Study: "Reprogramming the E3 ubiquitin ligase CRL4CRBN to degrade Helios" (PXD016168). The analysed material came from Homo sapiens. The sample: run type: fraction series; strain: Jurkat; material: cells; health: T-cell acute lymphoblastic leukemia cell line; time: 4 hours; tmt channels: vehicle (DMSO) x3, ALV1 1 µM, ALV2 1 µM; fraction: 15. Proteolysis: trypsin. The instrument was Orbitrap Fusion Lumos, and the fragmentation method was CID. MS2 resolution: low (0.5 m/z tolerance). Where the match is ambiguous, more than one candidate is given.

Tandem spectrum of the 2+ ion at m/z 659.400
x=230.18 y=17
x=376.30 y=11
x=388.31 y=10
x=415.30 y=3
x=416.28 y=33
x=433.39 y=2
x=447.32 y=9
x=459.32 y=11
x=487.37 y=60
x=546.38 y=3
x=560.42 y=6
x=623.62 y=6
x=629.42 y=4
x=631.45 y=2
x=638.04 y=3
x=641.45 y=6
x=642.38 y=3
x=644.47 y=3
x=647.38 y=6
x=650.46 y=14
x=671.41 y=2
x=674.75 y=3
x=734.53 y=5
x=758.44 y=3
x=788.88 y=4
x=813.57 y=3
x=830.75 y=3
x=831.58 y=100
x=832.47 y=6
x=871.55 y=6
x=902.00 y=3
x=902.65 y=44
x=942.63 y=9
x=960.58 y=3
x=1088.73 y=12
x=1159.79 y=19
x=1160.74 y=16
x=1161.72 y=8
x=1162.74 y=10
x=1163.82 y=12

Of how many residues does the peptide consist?
8 residues in total.

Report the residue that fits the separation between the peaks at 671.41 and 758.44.
The gap is 87.03, which matches serine (S), residue mass 87.03.

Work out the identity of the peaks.
mz,ion
376.30,y1
447.32,y2
560.42,y3
647.38,y4
734.53,y5
831.58,y6
902.65,y7
416.28,b1
487.37,b2
671.41,b4
758.44,b5
871.55,b6
942.63,b7
629.42,y4-H2O
813.57,y6-H2O
388.31,a1
459.32,a2
650.46,parent-H2O^2+
832.47,y6 isotope

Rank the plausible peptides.
[TMT6plex]-WAPSSLAK[TMT6plex]
Certainty: high

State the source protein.
Isoform 3 of E3 ubiquitin-protein ligase RNF213 (RNF213, Q63HN8-5), residues 1050 to 1057.

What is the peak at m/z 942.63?
The peak at m/z 942.63 is assigned to b7, which represents the first 7 residues (WAPSSLA), charge 1+.

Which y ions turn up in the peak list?
y1, y2, y3, y4, y5, y6 and y7.

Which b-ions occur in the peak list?
b1, b2, b4, b5, b6 and b7.